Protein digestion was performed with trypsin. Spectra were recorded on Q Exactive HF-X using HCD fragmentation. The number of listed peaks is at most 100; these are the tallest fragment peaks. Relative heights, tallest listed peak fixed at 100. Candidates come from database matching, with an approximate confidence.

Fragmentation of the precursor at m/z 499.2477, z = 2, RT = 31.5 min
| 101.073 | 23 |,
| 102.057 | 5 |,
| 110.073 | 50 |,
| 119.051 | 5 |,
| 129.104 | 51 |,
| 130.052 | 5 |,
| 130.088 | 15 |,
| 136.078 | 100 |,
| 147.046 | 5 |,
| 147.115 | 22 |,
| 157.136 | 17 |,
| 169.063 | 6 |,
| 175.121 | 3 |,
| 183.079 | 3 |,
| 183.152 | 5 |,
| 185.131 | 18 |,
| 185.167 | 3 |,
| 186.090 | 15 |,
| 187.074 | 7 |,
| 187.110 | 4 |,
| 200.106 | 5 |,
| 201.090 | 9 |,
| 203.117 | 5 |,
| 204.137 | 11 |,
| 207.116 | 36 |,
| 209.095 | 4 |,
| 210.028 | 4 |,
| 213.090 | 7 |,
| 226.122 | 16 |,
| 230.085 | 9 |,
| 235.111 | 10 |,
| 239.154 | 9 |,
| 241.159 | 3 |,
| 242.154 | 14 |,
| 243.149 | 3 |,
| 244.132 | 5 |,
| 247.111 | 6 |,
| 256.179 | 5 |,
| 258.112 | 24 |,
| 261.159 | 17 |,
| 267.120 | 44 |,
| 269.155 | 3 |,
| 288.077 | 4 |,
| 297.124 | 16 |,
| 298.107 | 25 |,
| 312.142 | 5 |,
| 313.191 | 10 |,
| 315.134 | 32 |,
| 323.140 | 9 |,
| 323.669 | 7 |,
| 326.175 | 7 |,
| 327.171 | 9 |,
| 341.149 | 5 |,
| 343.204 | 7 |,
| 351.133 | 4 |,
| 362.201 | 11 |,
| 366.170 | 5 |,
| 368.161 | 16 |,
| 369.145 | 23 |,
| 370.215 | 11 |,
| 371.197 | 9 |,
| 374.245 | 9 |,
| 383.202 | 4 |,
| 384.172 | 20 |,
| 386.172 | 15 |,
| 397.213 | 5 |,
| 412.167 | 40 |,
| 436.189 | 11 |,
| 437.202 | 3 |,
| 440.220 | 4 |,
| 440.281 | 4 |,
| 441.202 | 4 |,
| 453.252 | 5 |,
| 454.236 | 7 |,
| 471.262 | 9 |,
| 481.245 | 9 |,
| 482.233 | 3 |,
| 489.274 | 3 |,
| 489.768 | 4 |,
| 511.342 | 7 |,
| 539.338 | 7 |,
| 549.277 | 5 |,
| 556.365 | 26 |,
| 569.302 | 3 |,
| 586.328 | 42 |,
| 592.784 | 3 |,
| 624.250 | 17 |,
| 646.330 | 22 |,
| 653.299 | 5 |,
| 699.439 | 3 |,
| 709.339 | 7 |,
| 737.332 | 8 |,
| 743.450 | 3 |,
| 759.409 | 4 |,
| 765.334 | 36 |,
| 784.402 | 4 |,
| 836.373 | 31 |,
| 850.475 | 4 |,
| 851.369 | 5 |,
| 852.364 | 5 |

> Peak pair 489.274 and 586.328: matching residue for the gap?
Here the gap is 97.054, a match for proline (P) with its residue mass of 97.053.

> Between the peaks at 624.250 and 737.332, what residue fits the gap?
They sit 113.082 apart, and that matches leucine or isoleucine (L/I) (residue mass 113.084).

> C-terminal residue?
Lysine (K).

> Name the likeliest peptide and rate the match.
[-17.0265]-QYHPDINK [0.99]

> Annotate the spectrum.
101.073 (immonium Q), 110.073 (immonium H), 129.104 (y_1-18), 130.088 (y_1-17), 136.078 (immonium Y), 147.115 (y_1), 243.149 (y_2-18), 244.132 (y_2-17), 247.111 (a_2), 261.159 (y_2), 326.175 (internal PDI), 362.201 (y_6^2), 374.245 (y_3), 384.172 (a_3), 412.167 (b_3), 440.220 (internal PDIN), 471.262 (y_4-18), 489.274 (y_4), 569.302 (y_5-17), 586.328 (y_5), 624.250 (b_5), 709.339 (a_6), 737.332 (b_6)

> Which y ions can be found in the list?
y1, y2, y3, y4, y5 and y6.

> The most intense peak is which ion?
The ion immonium Y gives the peak at m/z 136.078; it corresponds to the immonium ion of tyrosine.

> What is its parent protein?
Chaperone protein DnaJ (dnaJ, A0A1D2LEQ7, Brochothrix thermosphacta), residues 31 to 38.

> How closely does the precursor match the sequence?
Referenced to the computed m/z of 499.2405, the error is +14.4 ppm.